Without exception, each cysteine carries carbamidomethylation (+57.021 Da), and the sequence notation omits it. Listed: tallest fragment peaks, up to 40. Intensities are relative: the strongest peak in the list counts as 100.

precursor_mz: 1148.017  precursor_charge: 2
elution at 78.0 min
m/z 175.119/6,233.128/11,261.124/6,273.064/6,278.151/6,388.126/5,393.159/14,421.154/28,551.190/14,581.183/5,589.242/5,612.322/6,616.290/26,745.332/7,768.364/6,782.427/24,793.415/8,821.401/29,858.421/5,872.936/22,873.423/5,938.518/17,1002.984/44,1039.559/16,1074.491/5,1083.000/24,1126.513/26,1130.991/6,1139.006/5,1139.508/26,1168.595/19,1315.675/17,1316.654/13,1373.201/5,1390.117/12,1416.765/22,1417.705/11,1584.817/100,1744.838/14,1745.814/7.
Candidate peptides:
1. (carb)-SCPYCPATFETGVGLSNHVR (confidence 99%)
Molecular formula: C97H147N29O32S2
Explained intensity: 67%
Source protein: Zinc finger protein 644 (ZNF644, Q9H582)
Protein positions: 964-983
Species: Homo sapiens
Observed mass: 2294.019 Da
Residues the ladder does not order: P6-T8, G12-V13, G14-L15, S16-V19
Fragment matches:
mz,ion
175.119,y1
233.128,internal-PY-CO
261.124,internal-PY
273.064,b2-H2O
388.126,b3
421.154,internal-CPY
551.190,b4
581.183,internal-CPYC
589.242,internal-PYCPA
612.322,y5
782.427,y7
872.936,y16²⁺
938.518,y9
1002.984,y18²⁺
1039.559,y10
1074.491,y19-NH3²⁺
1083.000,y19²⁺
1139.006,parent-H2O²⁺
1139.508,parent-NH3²⁺
1168.595,y11
1315.675,y12
1584.817,y15
1744.838,y16

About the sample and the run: Origin (species): Homo sapiens. The digest was prepared with trypsin. MS/MS fragmentation: HCD.